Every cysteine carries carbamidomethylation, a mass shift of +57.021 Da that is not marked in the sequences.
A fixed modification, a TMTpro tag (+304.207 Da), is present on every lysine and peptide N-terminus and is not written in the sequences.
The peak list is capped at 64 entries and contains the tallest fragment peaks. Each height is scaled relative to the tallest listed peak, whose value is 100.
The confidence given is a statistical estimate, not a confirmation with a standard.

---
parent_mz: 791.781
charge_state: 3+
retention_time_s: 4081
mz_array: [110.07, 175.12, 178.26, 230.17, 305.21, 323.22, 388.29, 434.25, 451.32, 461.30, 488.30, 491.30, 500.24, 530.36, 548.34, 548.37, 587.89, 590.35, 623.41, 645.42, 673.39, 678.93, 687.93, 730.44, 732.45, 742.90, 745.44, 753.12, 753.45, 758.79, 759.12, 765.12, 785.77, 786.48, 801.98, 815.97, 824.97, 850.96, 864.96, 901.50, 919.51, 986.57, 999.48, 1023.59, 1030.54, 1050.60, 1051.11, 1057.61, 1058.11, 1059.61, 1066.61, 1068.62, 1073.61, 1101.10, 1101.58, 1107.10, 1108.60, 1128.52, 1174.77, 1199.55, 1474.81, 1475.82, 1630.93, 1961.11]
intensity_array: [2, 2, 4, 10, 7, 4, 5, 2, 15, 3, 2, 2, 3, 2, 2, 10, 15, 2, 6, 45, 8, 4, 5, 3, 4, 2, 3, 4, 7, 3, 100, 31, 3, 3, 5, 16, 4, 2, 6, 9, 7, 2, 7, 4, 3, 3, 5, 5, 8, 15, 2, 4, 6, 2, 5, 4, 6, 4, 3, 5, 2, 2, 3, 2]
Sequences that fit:
  ERT[+79.9663]LDEAPKPPK | confident, 98%
Modified residues: phosphorylation on T3
Chemical formula: C84[13C]21H177N20[15N]6O32P
Calculated mass: 2372.3286 Da
Backbone bonds with an ion: 10 of 11
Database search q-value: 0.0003
Neutral mass: 2372.321 Da
Order taken from the database: P8-K9
Fragment ions:
305.21: intact tag
434.25: b(1)
451.32: y(1)
500.24: b(5)++
530.36: y(2)-H2O
548.37: y(2)
587.89: y(5)++
590.35: b(2)
623.41: y(6)++
645.42: y(3)
673.39: b(3)-H3PO4
678.93: y(7)-H2O++
687.93: y(7)++
730.44: EAPK internal
745.44: y(8)++
759.12: precursor-H3PO4+++
785.77: precursor-H2O+++
786.48: b(4)-H3PO4
801.98: y(9)++
815.97: b(9)-H3PO4++
864.96: b(9)++
901.50: b(5)-H3PO4
999.48: b(5)
1030.54: b(6)-H3PO4
1101.58: b(7)-H3PO4
1128.52: b(6)
1174.77: y(5)
1199.55: b(7)
1630.93: b(9)-H3PO4

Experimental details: TMT-labelled peptides enriched for phosphopeptides (pS/pT/pY), fractionated, analysed by LC-MS with a 180 min gradient. The sample: fraction: 6. Digestion: trypsin. Precursor fragmentation: HCD.